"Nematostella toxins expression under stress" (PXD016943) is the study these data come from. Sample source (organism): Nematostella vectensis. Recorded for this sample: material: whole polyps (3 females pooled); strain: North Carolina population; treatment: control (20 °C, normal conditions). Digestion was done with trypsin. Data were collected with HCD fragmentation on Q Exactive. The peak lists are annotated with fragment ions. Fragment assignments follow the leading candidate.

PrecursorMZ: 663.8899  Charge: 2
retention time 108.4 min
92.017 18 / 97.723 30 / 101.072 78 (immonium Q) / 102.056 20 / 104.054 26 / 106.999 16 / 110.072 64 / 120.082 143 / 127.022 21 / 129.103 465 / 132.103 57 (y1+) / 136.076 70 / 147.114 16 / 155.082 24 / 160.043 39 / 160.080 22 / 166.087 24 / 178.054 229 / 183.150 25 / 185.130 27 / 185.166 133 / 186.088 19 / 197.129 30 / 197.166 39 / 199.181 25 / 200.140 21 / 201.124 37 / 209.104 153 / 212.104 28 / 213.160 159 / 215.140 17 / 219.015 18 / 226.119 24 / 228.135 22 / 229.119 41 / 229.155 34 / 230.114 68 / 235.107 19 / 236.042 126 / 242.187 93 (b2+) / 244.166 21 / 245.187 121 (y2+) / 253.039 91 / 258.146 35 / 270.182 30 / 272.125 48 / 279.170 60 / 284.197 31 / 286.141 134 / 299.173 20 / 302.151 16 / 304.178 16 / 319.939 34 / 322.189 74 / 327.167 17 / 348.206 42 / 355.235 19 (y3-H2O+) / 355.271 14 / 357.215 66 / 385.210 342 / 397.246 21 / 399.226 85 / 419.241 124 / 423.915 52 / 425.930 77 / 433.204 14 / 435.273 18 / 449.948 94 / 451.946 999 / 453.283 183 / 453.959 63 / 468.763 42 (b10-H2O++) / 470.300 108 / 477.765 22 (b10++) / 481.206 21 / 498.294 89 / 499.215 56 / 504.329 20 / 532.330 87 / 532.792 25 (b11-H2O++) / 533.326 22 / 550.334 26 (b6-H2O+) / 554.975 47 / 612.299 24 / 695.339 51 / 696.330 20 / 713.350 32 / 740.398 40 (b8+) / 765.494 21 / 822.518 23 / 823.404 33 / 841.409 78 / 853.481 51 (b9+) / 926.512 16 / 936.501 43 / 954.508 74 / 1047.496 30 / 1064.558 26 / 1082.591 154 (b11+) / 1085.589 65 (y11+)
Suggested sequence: KIPGATGDLTQLL
Assignment confidence: 80%